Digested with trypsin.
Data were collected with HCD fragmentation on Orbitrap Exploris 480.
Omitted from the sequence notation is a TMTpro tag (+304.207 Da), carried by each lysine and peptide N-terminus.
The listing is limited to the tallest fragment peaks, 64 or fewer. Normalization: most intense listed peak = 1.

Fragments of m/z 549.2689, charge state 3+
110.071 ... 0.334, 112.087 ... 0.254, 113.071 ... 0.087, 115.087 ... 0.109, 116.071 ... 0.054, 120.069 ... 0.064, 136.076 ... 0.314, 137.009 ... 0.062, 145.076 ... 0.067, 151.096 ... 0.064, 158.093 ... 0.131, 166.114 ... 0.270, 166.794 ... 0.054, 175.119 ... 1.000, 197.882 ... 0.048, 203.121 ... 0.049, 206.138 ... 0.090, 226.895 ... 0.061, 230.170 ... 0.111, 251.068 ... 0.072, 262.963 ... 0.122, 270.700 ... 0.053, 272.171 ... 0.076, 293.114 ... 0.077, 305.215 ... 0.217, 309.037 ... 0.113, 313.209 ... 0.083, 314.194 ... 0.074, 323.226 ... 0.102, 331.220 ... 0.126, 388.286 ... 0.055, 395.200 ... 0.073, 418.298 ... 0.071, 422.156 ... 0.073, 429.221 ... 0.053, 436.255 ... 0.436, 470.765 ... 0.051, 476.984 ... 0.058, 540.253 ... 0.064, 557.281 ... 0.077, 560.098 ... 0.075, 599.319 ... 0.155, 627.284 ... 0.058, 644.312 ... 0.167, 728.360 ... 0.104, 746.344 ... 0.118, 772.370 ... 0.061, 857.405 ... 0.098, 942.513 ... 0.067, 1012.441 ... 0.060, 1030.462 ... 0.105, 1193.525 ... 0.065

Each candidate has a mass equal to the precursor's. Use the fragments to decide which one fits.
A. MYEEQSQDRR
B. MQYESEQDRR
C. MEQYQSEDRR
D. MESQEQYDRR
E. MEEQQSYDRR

MYEEQSQDRR, option A.

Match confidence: 99%
Fragment annotation: 112.087 -> R-NH3 immonium | 136.076 -> Y immonium | 158.093 -> y1-NH3+ | 166.114 -> y2++ | 175.119 -> y1+ | 293.114 -> int. YE | 305.215 -> cleaved tag | 313.209 -> y2-H2O+ | 314.194 -> y2-NH3+ | 331.220 -> y2+ | 395.200 -> y6++ | 422.156 -> int. YEE | 429.221 -> y3-NH3+ | 436.255 -> b1+ | 557.281 -> y4-NH3+ | 599.319 -> b2+ | 644.312 -> y5-NH3+ | 728.360 -> b3+ | 772.370 -> y6-NH3+ | 857.405 -> b4+ | 1030.462 -> y8-NH3+ | 1193.525 -> y9-NH3+